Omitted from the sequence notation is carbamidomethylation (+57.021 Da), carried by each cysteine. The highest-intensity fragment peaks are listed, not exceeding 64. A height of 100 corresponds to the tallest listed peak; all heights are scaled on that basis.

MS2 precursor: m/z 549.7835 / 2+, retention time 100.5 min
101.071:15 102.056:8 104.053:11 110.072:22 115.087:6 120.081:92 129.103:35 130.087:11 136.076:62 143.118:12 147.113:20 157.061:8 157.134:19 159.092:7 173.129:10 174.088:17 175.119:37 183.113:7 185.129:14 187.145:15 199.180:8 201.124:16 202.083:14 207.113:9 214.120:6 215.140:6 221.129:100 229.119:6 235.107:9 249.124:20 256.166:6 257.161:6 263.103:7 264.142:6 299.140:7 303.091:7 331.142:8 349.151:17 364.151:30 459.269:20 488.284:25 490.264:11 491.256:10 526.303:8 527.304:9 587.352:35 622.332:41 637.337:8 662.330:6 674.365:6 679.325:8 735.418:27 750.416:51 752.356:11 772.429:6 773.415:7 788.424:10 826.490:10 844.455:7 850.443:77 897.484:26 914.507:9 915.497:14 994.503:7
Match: NSFYVALER
P(correct): 95%
Mods: none
Precursor mass error: +1.7 ppm
Explained intensity: 34%
Protein's organism: Homo sapiens
Order not shown by the fragments: N1-S2, A6-E8
Ions assigned: immonium E at 102.056; immonium F at 120.081; immonium Y at 136.076; a2 at 174.088; y1 at 175.119; b2 at 202.083; b3-H2O at 331.142; b3 at 349.151; y4 at 488.284; y5 at 587.352; y6 at 750.416; y7 at 897.484
Another precursor seems to contribute: TFDLYANVR, charge 2, m/z 549.78; its peaks: b2 at 249.124; b3 at 364.151; y4 at 459.269; y5 at 622.332; y6 at 735.418; y7 at 850.443

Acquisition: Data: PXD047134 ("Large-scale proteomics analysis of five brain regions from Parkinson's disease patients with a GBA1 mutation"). Organism of origin: Homo sapiens. Experimental condition: material: brain tissue; clinical group: idiopathic Parkinson's disease. Digestion enzyme: trypsin. Instrument: Q Exactive HF, HCD.